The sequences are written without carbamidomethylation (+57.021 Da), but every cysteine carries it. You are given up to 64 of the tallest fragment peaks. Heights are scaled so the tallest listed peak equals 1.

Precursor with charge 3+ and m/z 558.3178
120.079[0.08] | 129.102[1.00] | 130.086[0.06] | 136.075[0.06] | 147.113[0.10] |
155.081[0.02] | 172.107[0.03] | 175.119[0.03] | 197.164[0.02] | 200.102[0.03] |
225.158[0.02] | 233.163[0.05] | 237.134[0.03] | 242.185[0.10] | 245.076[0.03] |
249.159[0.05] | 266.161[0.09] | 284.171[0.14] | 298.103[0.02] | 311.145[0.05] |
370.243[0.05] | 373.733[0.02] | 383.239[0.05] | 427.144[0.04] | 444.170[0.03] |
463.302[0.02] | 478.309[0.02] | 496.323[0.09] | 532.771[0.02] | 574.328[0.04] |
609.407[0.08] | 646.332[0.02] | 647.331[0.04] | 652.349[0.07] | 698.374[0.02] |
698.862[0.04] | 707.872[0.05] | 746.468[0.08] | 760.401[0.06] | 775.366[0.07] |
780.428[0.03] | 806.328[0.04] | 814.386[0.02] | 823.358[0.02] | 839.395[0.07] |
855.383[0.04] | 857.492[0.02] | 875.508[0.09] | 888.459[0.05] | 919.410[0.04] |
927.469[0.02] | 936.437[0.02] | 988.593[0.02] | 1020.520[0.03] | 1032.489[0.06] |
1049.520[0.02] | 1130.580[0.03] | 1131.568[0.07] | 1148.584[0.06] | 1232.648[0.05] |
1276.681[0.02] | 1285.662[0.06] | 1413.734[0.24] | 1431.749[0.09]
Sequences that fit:
  IKQADEIEHILVHK, confident
PTMs: none; Molecular formula: C75H125N21O22; Calculated monoisotopic mass: 1671.9308 Da; Bond coverage: 12 of 13; Protein match: Actin-related protein 2/3 complex subunit 4 (SMACR_06801, A0A8S8ZJX5); Position in protein: 76-89; Organism: Sordaria macrospora; Order not fixed by the main ion series: D5-E6
Peaks accounted for:
147.113 y(1) +K
284.171 y(2) +H
383.239 y(3) +V
496.323 y(4) +L
609.407 y(5) +I
746.468 y(6) +H
373.733 y(6)++
875.508 y(7) +E
988.593 y(8) +I
1232.648 y(10) +DE
652.349 y(11)++ +A
1431.749 y(12) +Q
780.428 y(13)++ +K
242.185 b(2) +IK
370.243 b(3) +Q
927.469 b(8)
532.771 b(9)++ +H
129.102 y(1)-H2O
130.086 y(1)-NH3
266.161 y(2)-H2O
478.309 y(4)-H2O
857.492 y(7)-H2O
1413.734 y(12)-H2O
707.872 y(12)-NH3++
225.158 b(2)-NH3
444.170 int QADE
463.302 int HILV

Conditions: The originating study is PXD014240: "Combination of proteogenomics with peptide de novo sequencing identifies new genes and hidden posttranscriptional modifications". Origin (species): Sordaria macrospora. Recorded for this sample: strain: R19027 (wild type); genotype: wild type; genome: PRJNA391581; material: mycelium; time: 7 days; medium: BMM liquid medium; method: trypsin digestion, pH 8. The protease used was trypsin.